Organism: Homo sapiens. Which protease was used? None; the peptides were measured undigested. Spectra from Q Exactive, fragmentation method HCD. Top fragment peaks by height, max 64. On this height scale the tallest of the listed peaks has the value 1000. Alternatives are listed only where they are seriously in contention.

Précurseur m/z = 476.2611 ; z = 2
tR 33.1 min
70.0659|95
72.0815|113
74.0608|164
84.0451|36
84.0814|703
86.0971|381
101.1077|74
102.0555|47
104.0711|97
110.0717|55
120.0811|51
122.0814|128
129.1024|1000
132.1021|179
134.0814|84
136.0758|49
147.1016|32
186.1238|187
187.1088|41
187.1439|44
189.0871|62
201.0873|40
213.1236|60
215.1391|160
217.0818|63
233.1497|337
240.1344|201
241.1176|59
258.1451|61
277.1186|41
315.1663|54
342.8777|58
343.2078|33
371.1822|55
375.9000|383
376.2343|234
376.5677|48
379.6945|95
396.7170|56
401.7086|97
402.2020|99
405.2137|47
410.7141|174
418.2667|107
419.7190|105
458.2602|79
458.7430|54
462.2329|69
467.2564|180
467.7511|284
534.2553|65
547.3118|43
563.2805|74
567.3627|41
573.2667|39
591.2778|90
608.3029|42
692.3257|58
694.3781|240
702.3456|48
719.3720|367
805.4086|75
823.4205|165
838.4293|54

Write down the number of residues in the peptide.
8 residues long.

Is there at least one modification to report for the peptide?
No, nothing to report.

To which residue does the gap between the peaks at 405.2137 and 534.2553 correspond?
Delta = 129.0416; match: glutamate (E) (residue mass 129.0426).

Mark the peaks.
132.1021 -> y1; 233.1497 -> y2; 418.2667 -> y4; 547.3118 -> y5; 694.3781 -> y6; 823.4205 -> y7; 258.1451 -> b2; 405.2137 -> b3; 534.2553 -> b4; 591.2778 -> b5; 719.3720 -> b6; 410.7141 -> b7++; 215.1391 -> y2-H2O; 805.4086 -> y7-H2O; 240.1344 -> b2-H2O; 241.1176 -> b2-NH3; 573.2667 -> b5-H2O; 702.3456 -> b6-NH3; 401.7086 -> b7-H2O++; 402.2020 -> b7-NH3++; 101.1077 -> a1; 563.2805 -> a5; 467.2564 -> prec-H2O++; 467.7511 -> prec-NH3++; 186.1238 -> internal GK; 277.1186 -> internal EF; 315.1663 -> internal EGK; 462.2329 -> internal FEGK; 74.0608 -> imm T; 84.0451 -> imm E-H2O; 84.0814 -> imm K-NH3; 86.0971 -> imm L/I; 102.0555 -> imm E; 120.0811 -> imm F

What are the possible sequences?
1. KEFEGKTL [firm]

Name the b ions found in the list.
b2, b3, b4, b5, b6 and b7.

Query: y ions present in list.
y1, y2, y4, y5, y6 and y7.